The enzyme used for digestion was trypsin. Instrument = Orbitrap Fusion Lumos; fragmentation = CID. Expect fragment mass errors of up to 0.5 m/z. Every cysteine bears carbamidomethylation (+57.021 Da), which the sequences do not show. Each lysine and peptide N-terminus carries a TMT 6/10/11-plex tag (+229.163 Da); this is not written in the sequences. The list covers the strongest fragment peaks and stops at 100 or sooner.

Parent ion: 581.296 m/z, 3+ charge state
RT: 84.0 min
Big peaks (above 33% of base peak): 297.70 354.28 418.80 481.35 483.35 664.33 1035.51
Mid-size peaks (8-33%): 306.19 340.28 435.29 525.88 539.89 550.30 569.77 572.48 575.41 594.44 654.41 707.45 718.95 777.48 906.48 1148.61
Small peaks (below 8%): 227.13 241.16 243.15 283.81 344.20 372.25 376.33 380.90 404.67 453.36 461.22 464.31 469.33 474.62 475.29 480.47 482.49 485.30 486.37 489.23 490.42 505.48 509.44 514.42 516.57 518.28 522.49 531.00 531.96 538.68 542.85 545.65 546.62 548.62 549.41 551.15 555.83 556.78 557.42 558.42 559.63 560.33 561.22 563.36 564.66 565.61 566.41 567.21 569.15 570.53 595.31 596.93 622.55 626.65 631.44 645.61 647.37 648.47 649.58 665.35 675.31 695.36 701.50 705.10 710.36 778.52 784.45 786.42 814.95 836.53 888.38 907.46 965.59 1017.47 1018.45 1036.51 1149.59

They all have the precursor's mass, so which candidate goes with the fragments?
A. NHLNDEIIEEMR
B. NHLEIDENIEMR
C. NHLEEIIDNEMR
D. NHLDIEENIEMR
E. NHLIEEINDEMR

Choice E, NHLIEEINDEMR.

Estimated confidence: high, 99%
What each peak is: 306.19 = y2 +MR; 435.29 = y3 +E; 550.30 = y4 +D; 664.33 = y5 +N; 777.48 = y6 +I; 906.48 = y7 +E; 1035.51 = y8 +E; 518.28 = y8^2+; 1148.61 = y9 +I; 631.44 = y10^2+ +L; 344.20 = b1 +N; 481.35 = b2 +H; 594.44 = b3 +L; 297.70 = b3^2+; 707.45 = b4 +I; 354.28 = b4^2+; 836.53 = b5 +E; 418.80 = b5^2+; 965.59 = b6 +E; 483.35 = b6^2+; 539.89 = b7^2+ +I; 596.93 = b8^2+ +N; 654.41 = b9^2+ +D; 718.95 = b10^2+ +E; 784.45 = b11^2+ +M; 453.36 = a2; 482.49 = b2 isotope; 551.15 = y4 isotope; 595.31 = b3 isotope; 665.35 = y5 isotope; 778.52 = y6 isotope; 907.46 = y7 isotope; 1036.51 = y8 isotope; 1149.59 = y9 isotope